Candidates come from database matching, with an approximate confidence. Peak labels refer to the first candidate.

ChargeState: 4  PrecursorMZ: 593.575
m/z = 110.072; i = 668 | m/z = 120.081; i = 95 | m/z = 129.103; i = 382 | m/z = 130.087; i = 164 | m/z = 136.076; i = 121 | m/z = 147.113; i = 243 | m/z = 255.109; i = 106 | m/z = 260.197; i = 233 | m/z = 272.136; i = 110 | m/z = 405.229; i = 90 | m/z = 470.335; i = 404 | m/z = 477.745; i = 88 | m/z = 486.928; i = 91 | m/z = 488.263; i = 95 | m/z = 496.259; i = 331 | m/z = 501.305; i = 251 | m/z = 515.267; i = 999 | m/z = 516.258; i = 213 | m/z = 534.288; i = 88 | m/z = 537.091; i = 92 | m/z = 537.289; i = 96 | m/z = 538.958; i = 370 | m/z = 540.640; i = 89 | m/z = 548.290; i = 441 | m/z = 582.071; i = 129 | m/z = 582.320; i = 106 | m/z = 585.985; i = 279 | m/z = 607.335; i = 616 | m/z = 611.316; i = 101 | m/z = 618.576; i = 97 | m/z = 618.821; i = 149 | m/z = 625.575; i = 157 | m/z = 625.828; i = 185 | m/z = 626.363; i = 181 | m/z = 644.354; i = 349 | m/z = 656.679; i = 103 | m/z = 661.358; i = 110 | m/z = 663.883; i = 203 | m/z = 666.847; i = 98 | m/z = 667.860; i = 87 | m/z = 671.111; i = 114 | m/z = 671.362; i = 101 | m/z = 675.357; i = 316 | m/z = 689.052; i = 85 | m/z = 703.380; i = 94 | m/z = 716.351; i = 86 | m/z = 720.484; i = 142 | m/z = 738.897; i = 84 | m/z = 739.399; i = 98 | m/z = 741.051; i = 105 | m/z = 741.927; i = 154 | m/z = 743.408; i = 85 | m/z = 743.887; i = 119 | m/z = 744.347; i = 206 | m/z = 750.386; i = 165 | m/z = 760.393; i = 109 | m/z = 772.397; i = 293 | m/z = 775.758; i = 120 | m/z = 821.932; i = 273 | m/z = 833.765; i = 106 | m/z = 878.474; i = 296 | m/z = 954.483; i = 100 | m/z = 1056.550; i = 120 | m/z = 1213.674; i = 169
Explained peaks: y11 2+ at 611.32, y12 2+ at 667.86, y13 2+ at 703.38, y14 2+ at 738.90, b5 at 626.36, y2-NH3 at 272.14, b8-NH3 at 878.47, immonium Y at 136.08, y14 2+ isotope at 739.40
Candidates:
  RIINEPTAAALAYGLDKEVGNR [weak, 60%]
  other [weak, 40%]

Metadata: The sample was digested using trypsin. Instrument: Orbitrap Fusion Lumos (fragmentation by HCD).